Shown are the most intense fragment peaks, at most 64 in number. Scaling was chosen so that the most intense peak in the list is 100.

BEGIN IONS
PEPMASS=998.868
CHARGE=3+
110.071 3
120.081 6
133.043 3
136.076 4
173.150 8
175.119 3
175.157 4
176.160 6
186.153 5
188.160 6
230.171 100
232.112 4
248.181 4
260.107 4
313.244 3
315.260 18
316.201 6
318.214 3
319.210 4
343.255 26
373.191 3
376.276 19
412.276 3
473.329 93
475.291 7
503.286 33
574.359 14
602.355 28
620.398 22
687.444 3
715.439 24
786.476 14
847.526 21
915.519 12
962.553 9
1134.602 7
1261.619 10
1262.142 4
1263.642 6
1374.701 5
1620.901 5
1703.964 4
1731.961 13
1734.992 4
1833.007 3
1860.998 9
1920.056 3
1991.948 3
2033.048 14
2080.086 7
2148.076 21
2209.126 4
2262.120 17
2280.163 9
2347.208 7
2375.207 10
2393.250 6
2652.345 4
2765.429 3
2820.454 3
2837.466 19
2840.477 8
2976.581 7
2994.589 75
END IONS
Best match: [TMT6plex]-LC[Carbamidomethyl]VIAEC[Carbamidomethyl]GELK[TMT6plex]EGDDGGIFPK[TMT6plex]
Chance of being right: 0.99
Mods: a TMT 6/10/11-plex tag on the N-terminus, carbamidomethylation on C2, carbamidomethylation on C7, a TMT 6/10/11-plex tag on K11 and a TMT 6/10/11-plex tag on K21
Chemical formula: C123[13C]12H219N28[15N]3O40S2
Intensity explained: 86%
Bonds covered: 17 of 20
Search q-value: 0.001
Source protein: Peptidyl-prolyl cis-trans isomerase D (PPID, Q08752)
Position in protein: 175-195
Organism: Homo sapiens
Measured neutral mass: 2993.582 Da
Matched peaks: imm(F) = 120.081 | imm(C(cam)) = 133.043 | whole tag = 230.171 | int. C[Carbamidomethyl]V-CO = 232.112 | int. C[Carbamidomethyl]V = 260.107 | a(1) = 315.260 | b(1) = 343.255 | int. C[Carbamidomethyl]VI = 373.191 | y(1) = 376.276 | y(2) = 473.329 | a(2) = 475.291 | b(2) = 503.286 | a(3) = 574.359 | b(3) = 602.355 | y(3) = 620.398 | a(4) = 687.444 | b(4) = 715.439 | b(5) = 786.476 | y(6) = 847.526 | b(6) = 915.519 | y(7) = 962.553 | y(9) = 1134.602 | b(9) = 1261.619 | y(10) = 1263.642 | b(10) = 1374.701 | y(11) = 1620.901 | a(11) = 1703.964 | b(11) = 1731.961 | a(12) = 1833.007 | b(12) = 1860.998 | y(14) = 1920.056 | b(14) = 2033.048 | y(15) = 2080.086 | b(15) = 2148.076 | y(16) = 2209.126 | b(17) = 2262.120 | y(17) = 2280.163 | a(18) = 2347.208 | b(18) = 2375.207 | y(18) = 2393.250 | y(20) = 2652.345 | parent = 2994.589

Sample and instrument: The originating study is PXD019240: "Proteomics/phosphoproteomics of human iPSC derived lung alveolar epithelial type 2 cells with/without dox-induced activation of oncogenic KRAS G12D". The sample material stems from Homo sapiens. Sample details: strain: iPSC line with NKX2-1 GFP and SFTPC tdTomato reporters; material: iPSC-derived alveolar epithelial type 2 cells; genotype: doxycycline-inducible KRAS G12D in AAVS1; extract: whole proteome; tmt mix: doxycycline vs vehicle. Digestion enzyme: trypsin. MS instrument: Q Exactive HF-X. Processing: isotope clusters collapsed and converted to charge 1; other peaks left as measured.